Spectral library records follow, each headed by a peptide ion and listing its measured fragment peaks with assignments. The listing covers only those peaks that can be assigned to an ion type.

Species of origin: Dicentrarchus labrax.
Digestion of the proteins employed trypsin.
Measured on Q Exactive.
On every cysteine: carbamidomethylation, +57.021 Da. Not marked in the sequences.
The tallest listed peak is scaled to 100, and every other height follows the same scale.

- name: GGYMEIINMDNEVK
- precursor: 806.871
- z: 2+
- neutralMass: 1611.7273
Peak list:
129.1024 7 y1-H2O
130.0863 8 y1-NH3
136.0757 100 imm. Y
147.1127 11 y1
233.0950 6 ME-CO internal
244.0925 6 NE internal
246.0905 6 NM internal
246.1811 10 y2
261.0902 23 ME internal
278.1133 52 b3
357.2126 6 y3-H2O
359.1201 6 DNE internal
374.1747 7 MEI internal
409.1526 5 b4
489.2670 18 y4
510.2002 10 a5
520.1871 6 b5-H2O
538.1962 15 b5
604.2924 12 y5
623.2863 6 a6
651.2804 8 b6
735.3340 16 y6
832.3497 10 y7-NH3
849.3760 51 y7
962.4606 59 y8
1075.5446 30 y9
1204.5867 21 y10
1335.6365 6 y11
Confidence: confident

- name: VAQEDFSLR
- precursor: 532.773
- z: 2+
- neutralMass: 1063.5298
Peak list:
84.0451 29 imm. E-H2O
86.0971 100 imm. L/I
88.0399 13 imm. D
101.0714 52 imm. Q
102.0555 14 imm. E
120.0810 70 imm. F
143.1180 67 a2
171.1127 25 b2
175.1192 34 y1
200.1028 20 AQ internal
375.2346 39 y3
438.7143 44 y7-H2O^2+
522.3032 24 y4
637.3302 24 y5
766.3712 49 y6
894.4275 26 y7
Confidence: confident